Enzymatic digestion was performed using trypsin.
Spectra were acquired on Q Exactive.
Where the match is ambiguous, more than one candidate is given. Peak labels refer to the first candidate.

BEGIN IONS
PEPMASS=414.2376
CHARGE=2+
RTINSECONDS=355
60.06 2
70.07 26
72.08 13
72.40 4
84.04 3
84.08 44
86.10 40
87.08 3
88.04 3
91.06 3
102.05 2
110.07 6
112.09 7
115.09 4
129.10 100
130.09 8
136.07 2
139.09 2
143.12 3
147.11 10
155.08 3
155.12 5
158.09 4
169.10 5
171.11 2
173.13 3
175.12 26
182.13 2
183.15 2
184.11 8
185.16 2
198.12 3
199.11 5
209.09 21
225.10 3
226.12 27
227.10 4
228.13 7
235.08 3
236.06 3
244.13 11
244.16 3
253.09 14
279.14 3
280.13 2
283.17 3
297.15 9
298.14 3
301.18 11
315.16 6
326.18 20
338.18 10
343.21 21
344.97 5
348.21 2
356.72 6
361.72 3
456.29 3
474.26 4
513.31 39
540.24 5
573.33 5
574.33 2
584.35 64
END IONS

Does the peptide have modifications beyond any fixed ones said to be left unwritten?
No, none.

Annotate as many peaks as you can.
70.07 (imm P), 84.08 (imm K-NH3), 86.10 (imm L/I), 88.04 (a_1), 112.09 (imm R-NH3), 143.12 (internal GI-CO), 158.09 (y_1-NH3), 169.10 (internal PA), 171.11 (internal GI), 175.12 (y_1), 226.12 (b_2-H2O), 227.10 (b_2-NH3), 244.13 (b_2), 297.15 (b_3-H2O), 298.14 (b_3-NH3), 315.16 (b_3), 326.18 (y_3-NH3), 343.21 (y_3), 348.21 (y_7-NH3++), 356.72 (y_7++), 456.29 (y_4), 513.31 (y_5), 584.35 (y_6)

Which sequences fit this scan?
DKAGIPAR 99%

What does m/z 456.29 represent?
That peak, m/z 456.29, is y_4: the last 4 residues (IPAR), charge 1+.

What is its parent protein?
Large ribosomal subunit protein uL2 (rplB, A0A0K2GAK5), residues 70 to 77.

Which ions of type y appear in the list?
y1, y3, y4, y5, y6 and y7.

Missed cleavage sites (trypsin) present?
1, located after K2.